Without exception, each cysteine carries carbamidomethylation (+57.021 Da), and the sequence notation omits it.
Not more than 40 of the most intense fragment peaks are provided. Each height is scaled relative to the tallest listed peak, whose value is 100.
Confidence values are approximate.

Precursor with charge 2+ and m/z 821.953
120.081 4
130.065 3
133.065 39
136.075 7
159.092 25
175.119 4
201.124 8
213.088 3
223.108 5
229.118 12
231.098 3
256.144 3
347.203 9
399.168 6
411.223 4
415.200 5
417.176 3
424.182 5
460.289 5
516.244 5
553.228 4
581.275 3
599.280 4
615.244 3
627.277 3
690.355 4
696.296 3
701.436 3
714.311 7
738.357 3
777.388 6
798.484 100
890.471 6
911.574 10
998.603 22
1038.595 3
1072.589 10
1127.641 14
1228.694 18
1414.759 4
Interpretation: VEWTESIPQIIATR - 0.90
Modifications: none
Monoisotopic mass: 1641.8726 Da
Intensity explained: 69%
Backbone bonds with an ion: 10 of 13
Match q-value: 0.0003
Protein: Sister chromatid cohesion protein PDS5 (PDS5, Q04264)
Taxon: Saccharomyces cerevisiae
Precursor neutral mass: 1641.891 Da
Fragment annotation:
120.081 4 ?
130.065 3 ?
133.065 39 ?
136.075 7 ?
159.092 25 imm(W)
175.119 4 y1
201.124 8 a2
213.088 3 int(TE-18)
223.108 5 ?
229.118 12 b2
231.098 3 int(TE)
256.144 3 ?
347.203 9 y3
399.168 6 int(EWT-18)
411.223 4 ?
415.200 5 b3
417.176 3 int(EWT)
424.182 5 ?
460.289 5 y4
516.244 5 b4
553.228 4 ?
581.275 3 ?
599.280 4 ?
615.244 3 ?
627.277 3 b5-18
690.355 4 ?
696.296 3 ?
701.436 3 y6
714.311 7 b6-18
738.357 3 ?
777.388 6 ?
798.484 100 y7
890.471 6 ?
911.574 10 y8
998.603 22 y9
1038.595 3 ?
1072.589 10 ?
1127.641 14 y10
1228.694 18 y11
1414.759 4 y12

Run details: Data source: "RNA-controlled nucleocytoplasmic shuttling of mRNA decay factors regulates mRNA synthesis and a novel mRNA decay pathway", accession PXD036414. The sample under study is from Saccharomyces cerevisiae. Sample details: treatment: anti-FLAG pull-down (bait Xrn1-FLAG); extract: SDS-PAGE in-gel tryptic digest. Digestion protease: trypsin. For these measurements the instrument was Q Exactive and fragmentation was done by HCD.